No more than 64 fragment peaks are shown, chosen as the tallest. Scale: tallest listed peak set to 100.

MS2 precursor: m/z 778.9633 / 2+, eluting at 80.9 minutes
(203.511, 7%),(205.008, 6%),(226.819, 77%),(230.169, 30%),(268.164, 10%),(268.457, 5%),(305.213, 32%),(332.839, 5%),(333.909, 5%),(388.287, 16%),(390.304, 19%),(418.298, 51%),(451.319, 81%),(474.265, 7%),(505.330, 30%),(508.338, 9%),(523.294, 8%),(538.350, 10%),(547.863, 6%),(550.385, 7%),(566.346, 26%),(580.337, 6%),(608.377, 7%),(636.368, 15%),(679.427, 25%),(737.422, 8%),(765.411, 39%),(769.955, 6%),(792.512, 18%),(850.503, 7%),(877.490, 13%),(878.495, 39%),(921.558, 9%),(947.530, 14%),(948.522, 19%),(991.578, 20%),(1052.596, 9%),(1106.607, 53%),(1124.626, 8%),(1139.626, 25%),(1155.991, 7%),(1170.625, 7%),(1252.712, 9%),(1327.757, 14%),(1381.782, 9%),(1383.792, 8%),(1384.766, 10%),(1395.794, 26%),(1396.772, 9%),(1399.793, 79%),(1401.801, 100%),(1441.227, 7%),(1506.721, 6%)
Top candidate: (tmtpro)-LSMELLDK(tmtpro) [0.99]
Formula: C57[13C]14H123N11[15N]4O20S | Theoretical neutral mass: 1555.9141 Da | Precursor mass error: -1.3 ppm | Matched intensity: 48% | Taxon: Bdellovibrio bacteriovorus | Precursor neutral mass: 1555.912 Da | Residues whose order the peaks leave open: none
Fragment ions: {"451.319": "y1", "1106.607": "b7", "418.298": "b1", "765.411": "b4", "878.495": "b5", "305.213": "intact tag", "505.330": "b2", "566.346": "y2", "1139.626": "y7", "679.427": "y3", "991.578": "b6", "390.304": "a1", "792.512": "y4", "636.368": "b3", "921.558": "y5", "1052.596": "y6", "737.422": "a4", "608.377": "a3", "850.503": "a5", "769.955": "precursor-H2O++"}

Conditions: Sample organism: Bdellovibrio bacteriovorus HD100. The sample: strain: HD100 and K-12 MG1655; material: cell pellet; genotype: wild type; medium: Ca/HEPES buffer. The proteins were cleaved with trypsin. Tandem mass spectra were obtained on Orbitrap Fusion Lumos.